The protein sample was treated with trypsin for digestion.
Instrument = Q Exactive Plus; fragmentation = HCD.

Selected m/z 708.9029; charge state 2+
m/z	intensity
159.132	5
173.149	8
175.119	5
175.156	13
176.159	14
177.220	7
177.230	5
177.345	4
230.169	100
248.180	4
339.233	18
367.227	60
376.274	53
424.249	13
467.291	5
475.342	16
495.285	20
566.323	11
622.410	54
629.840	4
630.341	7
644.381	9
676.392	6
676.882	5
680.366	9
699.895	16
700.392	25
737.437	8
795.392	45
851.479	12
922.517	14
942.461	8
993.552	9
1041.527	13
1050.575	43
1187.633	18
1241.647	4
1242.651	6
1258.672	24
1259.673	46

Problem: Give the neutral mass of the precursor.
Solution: M = (m/z − 1.00728) × 2 = 1415.791 Da.

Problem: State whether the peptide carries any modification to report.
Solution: Yes, this peptide carries a TMT 6/10/11-plex tag on the N-terminus and a TMT 6/10/11-plex tag on K9.

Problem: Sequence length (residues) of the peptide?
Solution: Its length is 9 residues.

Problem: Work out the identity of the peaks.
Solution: {"y1 +K[TMT6plex]": 376.274, "y2 +V": 475.342, "y3 +F": 622.410, "y4 +D": 737.437, "y5 +N": 851.479, "y6 +A": 922.517, "y7 +A": 993.552, "y8 +G": 1050.575, "b1 +[TMT6plex]-H": 367.227, "b2 +G": 424.249, "b3 +A": 495.285, "b4 +A": 566.323, "b5 +N": 680.366, "b6 +D": 795.392, "b7 +F": 942.461, "b8 +V": 1041.527, "a1": 339.233, "a3": 467.291, "prec-H2O(2+)": 699.895, "prec-NH3(2+)": 700.392, "whole tag": 230.169}

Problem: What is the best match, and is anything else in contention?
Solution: [TMT6plex]-HGAANDFVK[TMT6plex] (0.99)

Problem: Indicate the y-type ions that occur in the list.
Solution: y1, y2, y3, y4, y5, y6, y7 and y8.

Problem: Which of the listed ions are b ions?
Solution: b1, b2, b3, b4, b5, b6, b7 and b8.

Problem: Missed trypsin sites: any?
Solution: No missed sites.